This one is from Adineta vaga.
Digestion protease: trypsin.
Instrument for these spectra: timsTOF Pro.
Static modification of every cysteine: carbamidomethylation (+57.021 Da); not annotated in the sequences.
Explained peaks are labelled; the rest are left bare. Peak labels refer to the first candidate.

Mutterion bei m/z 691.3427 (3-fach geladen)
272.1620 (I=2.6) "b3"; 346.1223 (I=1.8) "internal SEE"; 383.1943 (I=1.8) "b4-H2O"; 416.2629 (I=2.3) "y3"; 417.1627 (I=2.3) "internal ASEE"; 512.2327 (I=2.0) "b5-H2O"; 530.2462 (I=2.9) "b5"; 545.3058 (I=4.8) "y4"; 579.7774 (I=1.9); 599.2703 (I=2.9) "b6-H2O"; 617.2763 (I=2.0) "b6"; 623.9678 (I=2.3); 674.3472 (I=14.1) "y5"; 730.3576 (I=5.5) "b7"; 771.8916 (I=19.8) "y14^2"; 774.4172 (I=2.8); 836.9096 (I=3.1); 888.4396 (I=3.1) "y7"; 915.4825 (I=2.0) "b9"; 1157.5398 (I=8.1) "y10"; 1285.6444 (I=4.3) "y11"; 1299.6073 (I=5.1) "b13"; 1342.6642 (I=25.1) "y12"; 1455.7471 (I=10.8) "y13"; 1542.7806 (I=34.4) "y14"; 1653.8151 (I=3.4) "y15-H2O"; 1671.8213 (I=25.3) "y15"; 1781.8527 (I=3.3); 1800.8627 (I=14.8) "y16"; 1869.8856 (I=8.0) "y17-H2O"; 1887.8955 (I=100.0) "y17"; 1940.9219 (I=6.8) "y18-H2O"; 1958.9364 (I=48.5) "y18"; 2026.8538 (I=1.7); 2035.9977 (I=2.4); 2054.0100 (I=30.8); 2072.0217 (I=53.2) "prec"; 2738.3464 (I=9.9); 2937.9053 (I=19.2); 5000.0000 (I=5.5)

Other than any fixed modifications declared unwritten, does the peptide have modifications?
No reportable modification.

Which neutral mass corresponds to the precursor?
(m/z − 1.00728) × 3 = 2071.006 Da.

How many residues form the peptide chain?
A total of 19 residues.

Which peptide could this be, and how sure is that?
{"IASEESLGKGPDDVEELQR": 0.99}

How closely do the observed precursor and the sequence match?
The calculated m/z is 691.3429, so the error is -0.3 ppm.

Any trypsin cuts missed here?
1 (after K9).